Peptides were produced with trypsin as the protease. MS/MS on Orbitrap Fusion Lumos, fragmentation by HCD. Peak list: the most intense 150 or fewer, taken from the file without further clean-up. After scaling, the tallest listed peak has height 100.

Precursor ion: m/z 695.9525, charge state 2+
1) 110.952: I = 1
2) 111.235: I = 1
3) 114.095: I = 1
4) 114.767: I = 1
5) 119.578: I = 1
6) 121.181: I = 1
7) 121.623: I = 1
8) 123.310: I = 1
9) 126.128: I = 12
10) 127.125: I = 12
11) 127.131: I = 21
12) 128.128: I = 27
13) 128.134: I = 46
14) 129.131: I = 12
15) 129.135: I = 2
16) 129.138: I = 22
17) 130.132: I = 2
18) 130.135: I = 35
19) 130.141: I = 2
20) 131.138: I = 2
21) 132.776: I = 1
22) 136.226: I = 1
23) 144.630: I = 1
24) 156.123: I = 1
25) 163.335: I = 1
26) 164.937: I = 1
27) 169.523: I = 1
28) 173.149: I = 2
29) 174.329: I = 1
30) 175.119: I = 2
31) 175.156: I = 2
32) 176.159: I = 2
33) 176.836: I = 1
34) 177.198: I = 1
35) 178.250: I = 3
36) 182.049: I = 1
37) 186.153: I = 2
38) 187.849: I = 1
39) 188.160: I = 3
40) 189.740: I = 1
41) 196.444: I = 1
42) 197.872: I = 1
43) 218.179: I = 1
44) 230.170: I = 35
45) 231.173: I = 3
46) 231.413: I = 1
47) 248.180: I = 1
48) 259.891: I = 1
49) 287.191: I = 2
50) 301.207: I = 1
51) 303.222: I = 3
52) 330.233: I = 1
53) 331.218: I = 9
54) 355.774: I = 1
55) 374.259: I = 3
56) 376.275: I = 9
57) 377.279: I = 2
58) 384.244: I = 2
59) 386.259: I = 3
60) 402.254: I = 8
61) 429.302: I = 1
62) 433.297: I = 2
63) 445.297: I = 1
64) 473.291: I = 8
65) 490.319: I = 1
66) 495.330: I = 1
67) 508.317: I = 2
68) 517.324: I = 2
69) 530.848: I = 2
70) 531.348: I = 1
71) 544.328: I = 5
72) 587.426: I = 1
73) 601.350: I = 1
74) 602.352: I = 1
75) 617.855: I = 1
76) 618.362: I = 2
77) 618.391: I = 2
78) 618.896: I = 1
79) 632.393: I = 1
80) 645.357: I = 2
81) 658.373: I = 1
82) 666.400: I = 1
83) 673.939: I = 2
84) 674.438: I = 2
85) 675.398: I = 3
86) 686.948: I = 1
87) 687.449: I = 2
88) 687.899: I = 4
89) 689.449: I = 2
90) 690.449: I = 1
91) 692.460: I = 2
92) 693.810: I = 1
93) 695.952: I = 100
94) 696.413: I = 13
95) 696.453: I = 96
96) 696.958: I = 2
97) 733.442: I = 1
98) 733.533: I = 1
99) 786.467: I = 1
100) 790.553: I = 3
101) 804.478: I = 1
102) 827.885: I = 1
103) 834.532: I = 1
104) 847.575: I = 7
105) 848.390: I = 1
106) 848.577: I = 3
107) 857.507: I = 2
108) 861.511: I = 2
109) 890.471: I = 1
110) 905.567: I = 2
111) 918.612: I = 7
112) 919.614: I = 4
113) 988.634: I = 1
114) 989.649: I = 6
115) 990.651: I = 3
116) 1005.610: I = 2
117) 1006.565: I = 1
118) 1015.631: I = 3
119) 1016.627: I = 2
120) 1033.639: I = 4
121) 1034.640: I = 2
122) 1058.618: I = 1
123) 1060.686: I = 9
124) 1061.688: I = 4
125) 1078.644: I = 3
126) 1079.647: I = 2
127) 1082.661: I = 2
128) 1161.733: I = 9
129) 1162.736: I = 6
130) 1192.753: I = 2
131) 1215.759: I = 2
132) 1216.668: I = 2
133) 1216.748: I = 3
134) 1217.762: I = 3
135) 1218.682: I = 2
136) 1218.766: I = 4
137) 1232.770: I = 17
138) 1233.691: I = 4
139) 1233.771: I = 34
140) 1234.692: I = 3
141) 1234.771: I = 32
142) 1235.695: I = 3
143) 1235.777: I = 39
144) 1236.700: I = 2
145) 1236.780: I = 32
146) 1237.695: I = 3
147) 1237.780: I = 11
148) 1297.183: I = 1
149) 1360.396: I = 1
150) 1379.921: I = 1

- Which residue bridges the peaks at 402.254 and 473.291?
  The separation is 71.037, consistent with alanine (A) at residue mass 71.037.

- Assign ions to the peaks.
  reporter 126.128, reporter 127.125, reporter 127.131, reporter 128.128, reporter 128.134, reporter 129.131, reporter 129.135, reporter 129.138, reporter 130.132, reporter 130.135, reporter 130.141, reporter 131.138, whole tag 230.170, whole tag isotope 231.173, a_1 303.222, b_1 331.218, a_2 374.259, y_1 376.275, y_1 isotope 377.279, b_2-H2O 384.244, b_2 402.254, a_3 445.297, b_3 473.291, y_6++ 495.330, b_7++ 508.317, y_7++ 530.848, y_7++ isotope 531.348, b_4 544.328, b_5 601.350, b_6 658.373, precursor-H2O++ 686.948, precursor-H2O++ isotope 687.449, precursor++ 695.952, precursor++ isotope 696.453, precursor++ 2nd isotope 696.958, y_2 733.533, y_3 790.553, y_4 847.575, y_4 isotope 848.577, y_5 918.612, y_5 isotope 919.614, y_6 989.649, y_6 isotope 990.651, b_7 1015.631, b_7 isotope 1016.627, y_7 1060.686, y_7 isotope 1061.688

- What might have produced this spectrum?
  {"[TMT6plex]-TAAAGGK[TMT6plex]K[TMT6plex]": 0.99}

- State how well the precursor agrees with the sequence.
  Computed m/z 695.9529, giving -0.6 ppm error.

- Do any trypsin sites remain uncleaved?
  1, C-terminal to K7.

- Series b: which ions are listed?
  b1, b2, b3, b4, b5, b6 and b7.

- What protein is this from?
  Histone H1.10 (H1-10, Q92522, Homo sapiens), residues 189 to 196.